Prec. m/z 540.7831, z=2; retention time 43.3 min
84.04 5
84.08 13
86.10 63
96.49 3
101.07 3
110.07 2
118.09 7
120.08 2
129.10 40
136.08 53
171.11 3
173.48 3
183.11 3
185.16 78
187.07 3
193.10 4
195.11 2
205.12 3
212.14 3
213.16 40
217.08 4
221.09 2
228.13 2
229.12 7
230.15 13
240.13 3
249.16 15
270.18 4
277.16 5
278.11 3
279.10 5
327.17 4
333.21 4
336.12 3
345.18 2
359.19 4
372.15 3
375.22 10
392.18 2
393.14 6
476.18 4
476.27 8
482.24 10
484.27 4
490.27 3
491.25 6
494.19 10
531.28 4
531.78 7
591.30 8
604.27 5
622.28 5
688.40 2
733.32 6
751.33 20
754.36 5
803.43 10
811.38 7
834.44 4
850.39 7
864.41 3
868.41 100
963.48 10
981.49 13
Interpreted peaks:
mz,ion
84.04,E-H2O immonium
84.08,K-NH3 immonium
86.10,L/I immonium
118.09,y1
136.08,Y immonium
171.11,internal-LG
185.16,a2
193.10,internal-GY-CO
212.14,internal-TK-H2O
213.16,b2
217.08,internal-DT
221.09,internal-GY
228.13,internal-LGG
229.12,y2-H2O
230.15,internal-TK
270.18,b3
278.11,internal-GGY
279.10,internal-YD
327.17,internal-DTK-H2O
336.12,internal-GYD
345.18,internal-DTK
359.19,internal-TKE
375.22,y3
393.14,internal-GGYD
476.27,y4
482.24,b9++
490.27,b5
491.25,y9++
531.78,precursor-H2O++
591.30,y5
754.36,y6
811.38,y7
834.44,b8
850.39,y8-H2O
868.41,y8
963.48,b9
981.49,y9
Likeliest peptide: VLGGYDTKEV
Probability correct: 0.99
Other contenders: -
Molecular formula: C48H77N11O17; Error: +1.6 ppm; Precursor neutral mass: 1079.552 Da
Another precursor seems to contribute: YLDAGQVKSV, 2+, precursor 540.29. Ions: y2 205.12, b2 277.16, y3 333.21, b3 392.18, y7 688.40, y8 803.43

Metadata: organism=Homo sapiens. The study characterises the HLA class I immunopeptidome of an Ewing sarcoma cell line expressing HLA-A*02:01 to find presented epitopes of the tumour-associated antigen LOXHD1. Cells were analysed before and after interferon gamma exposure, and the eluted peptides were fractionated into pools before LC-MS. Sample details: run type: fraction series; strain: SK-N-MC expressing HLA-A*02:01; material: cells; health: Ewing sarcoma; treatment: interferon gamma; dose: 100 IU/mL; time: 24 h; extract: HLA class I peptides (bb7.2 immunoprecipitation); fraction: 4. The peptides went into the measurement without being digested by a protease. Precursors were fragmented using HCD; instrument: Orbitrap Fusion.